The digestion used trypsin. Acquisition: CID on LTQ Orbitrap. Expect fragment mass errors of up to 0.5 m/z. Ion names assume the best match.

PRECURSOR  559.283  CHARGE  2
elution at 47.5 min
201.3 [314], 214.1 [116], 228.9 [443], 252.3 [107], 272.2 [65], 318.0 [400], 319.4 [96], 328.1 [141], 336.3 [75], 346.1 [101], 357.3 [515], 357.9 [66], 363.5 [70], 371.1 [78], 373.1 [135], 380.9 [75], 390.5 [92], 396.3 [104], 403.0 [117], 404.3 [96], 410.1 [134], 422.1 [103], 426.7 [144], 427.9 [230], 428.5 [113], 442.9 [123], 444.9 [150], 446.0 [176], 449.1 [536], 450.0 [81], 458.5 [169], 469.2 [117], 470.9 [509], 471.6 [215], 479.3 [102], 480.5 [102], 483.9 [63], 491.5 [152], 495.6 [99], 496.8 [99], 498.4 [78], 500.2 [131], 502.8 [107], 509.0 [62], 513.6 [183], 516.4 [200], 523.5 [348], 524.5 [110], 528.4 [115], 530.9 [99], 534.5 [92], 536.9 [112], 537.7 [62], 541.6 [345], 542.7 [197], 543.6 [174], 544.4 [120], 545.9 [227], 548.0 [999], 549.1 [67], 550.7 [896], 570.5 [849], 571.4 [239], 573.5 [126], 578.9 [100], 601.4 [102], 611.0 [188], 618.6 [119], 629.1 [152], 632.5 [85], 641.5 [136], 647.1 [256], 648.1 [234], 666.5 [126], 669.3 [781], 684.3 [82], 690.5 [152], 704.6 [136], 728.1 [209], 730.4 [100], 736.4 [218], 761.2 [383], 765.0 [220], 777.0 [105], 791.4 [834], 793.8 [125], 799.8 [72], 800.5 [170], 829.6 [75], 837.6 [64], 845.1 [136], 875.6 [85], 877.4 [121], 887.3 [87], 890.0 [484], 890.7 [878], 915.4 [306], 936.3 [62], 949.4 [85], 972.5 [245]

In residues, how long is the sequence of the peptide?
It contains 10 residues.

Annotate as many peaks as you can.
b3 318.0; y3 357.3; b4 449.1; b4 13C 450.0; y4 470.9; b5 548.0; b5 13C 549.1; y5 570.5; y5 13C 571.4; b6-H2O 629.1; b6 647.1; y6 669.3; b7 761.2; y7 800.5; y8 915.4

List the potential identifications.
SDDMVVNPIK
Match confidence: confident

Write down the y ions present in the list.
y3, y4, y5, y6, y7 and y8.

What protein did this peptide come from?
Large ribosomal subunit assembly factor BipA (typA, A0A4P9CA65), residues 532 to 541.